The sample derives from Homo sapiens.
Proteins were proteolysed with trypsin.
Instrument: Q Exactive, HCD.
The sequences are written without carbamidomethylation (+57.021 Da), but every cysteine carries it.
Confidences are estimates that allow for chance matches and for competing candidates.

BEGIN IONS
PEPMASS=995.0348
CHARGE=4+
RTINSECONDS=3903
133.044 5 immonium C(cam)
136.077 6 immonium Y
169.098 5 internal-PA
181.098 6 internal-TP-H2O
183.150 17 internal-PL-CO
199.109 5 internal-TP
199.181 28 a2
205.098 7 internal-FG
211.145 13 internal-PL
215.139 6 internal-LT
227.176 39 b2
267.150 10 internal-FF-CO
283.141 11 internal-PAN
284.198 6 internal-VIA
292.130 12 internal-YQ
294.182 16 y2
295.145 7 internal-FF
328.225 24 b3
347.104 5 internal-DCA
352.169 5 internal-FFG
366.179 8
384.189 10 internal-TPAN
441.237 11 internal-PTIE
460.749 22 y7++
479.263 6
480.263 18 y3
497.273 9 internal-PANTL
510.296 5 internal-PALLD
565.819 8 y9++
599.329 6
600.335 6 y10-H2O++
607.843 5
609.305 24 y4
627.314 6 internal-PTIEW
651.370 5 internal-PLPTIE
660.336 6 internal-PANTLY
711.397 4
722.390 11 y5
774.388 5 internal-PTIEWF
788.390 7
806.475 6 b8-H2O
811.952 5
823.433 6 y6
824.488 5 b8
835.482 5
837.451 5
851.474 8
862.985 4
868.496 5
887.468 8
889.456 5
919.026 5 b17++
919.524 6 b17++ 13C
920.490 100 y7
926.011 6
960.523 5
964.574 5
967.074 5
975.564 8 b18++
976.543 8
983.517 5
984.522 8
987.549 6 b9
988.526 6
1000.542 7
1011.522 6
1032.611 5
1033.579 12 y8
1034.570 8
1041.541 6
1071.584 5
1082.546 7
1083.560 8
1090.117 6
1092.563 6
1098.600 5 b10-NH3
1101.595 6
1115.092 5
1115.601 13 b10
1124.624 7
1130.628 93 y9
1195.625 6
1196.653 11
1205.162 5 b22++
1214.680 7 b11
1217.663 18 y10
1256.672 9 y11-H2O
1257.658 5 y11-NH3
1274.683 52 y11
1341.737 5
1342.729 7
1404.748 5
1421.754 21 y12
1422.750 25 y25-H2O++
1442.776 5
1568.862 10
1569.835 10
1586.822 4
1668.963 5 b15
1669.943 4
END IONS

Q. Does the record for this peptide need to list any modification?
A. No modification to report.

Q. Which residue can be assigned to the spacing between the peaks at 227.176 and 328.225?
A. Gap of 101.049 observed, consistent with residue mass 101.048 for threonine (T).

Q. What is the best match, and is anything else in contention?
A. ILTPANTLYQVIANRPALLDCAFFGSPLPTIEWFK, probability 99%

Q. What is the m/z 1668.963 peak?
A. What appears at m/z 1668.963 is b15, namely the first 15 residues (ILTPANTLYQVIANR), charge 1+.